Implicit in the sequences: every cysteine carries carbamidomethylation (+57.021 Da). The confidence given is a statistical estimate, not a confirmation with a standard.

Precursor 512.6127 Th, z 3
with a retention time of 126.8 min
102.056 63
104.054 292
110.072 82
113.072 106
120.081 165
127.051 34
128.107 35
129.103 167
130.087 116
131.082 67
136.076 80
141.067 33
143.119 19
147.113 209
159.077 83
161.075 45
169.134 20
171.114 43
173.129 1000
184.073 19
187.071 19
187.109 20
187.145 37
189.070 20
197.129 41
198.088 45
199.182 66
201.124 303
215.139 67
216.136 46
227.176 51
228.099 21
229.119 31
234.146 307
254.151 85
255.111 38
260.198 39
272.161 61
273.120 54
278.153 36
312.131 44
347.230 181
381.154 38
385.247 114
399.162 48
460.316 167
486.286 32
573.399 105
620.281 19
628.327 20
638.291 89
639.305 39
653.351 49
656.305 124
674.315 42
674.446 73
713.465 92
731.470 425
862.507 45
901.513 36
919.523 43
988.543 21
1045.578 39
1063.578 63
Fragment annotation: 104.054 M immonium, 129.103 y1-18, 130.087 y1-17, 131.082 internal GT-28, 141.067 internal GT-18, 143.119 internal LG-28, 147.113 y1, 159.077 internal GT, 161.075 internal GM-28, 171.114 internal LG, 173.129 a2, 187.145 internal TL-28, 189.070 internal GM, 197.129 internal TL-18, 199.182 internal LL-28, 201.124 b2, 215.139 internal TL, 216.136 y2-18, 227.176 internal LL, 234.146 y2, 254.151 internal GTL-18, 272.161 internal GTL, 273.120 internal GGGT, 347.230 y3, 385.247 internal GTLL, 460.316 y4, 573.399 y5, 656.305 b9-18, 674.315 b9, 674.446 y6, 713.465 y7-18, 731.470 y7, 862.507 y8, 901.513 y9-18, 919.523 y9, 988.543 y10-18, 1045.578 y11-18, 1063.578 y11
Sequences that fit:
* SLGGGTGSGMGTLLLSK - tentative, 50%
* SLGGGTGSGMGTLLISK - tentative, 50%
The I/L forms fit the peaks equally well.
Measured neutral mass: 1534.816 Da

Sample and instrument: Organism of origin: Homo sapiens. Sample conditions: method: Q Exactive, LC-MS/MS. Spectra were acquired by HCD fragmentation.